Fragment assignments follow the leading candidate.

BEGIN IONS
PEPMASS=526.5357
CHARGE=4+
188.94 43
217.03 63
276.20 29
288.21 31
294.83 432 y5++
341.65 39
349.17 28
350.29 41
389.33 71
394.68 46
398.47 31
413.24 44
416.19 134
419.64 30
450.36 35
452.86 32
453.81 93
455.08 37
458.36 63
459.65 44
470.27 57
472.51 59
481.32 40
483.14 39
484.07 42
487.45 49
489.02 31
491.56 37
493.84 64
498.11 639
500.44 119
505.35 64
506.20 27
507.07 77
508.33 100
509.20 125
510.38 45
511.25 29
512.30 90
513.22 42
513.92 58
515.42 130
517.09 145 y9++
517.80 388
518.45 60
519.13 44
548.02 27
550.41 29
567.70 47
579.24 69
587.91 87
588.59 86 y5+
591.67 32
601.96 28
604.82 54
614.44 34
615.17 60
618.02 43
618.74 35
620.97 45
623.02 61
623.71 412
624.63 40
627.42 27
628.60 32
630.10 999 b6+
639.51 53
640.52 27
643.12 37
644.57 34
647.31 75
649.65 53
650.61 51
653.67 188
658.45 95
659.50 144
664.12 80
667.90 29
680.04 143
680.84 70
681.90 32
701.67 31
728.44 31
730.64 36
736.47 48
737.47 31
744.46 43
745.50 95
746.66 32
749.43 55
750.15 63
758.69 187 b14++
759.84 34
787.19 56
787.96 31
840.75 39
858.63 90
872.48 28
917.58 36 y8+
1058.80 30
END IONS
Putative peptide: [Acetyl]-EAKTASQLLSDLTDKEALK
Assignment confidence: 0.90
Modifications: acetylation on the N-terminus; Monoisotopic mass: 2102.1107 Da; Precursor error: +1.4 ppm; Matched intensity: 23%; Bond coverage: 4 of 18; Protein: DNA repair protein RAD50 (Rad50, P70388); Measured neutral mass: 2102.114 Da; Order taken from the database: E1-S6, Q7-S10, L12-D14, K15-K19

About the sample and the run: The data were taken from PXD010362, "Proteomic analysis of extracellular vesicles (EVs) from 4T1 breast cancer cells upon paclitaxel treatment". Taxon: Mus musculus. The study asks how chemotherapy changes the protein cargo of extracellular vesicles released by mouse 4T1 breast cancer cells. Cells were treated for 72 h with paclitaxel or its vehicle, cremophor, and EVs were isolated by ultracentrifugation for proteomics. Two acquisition batches each hold paired paclitaxel and vehicle samples. Spectrometer: LTQ Orbitrap Elite. Low-resolution MS/MS; allow 0.5 m/z on fragment masses.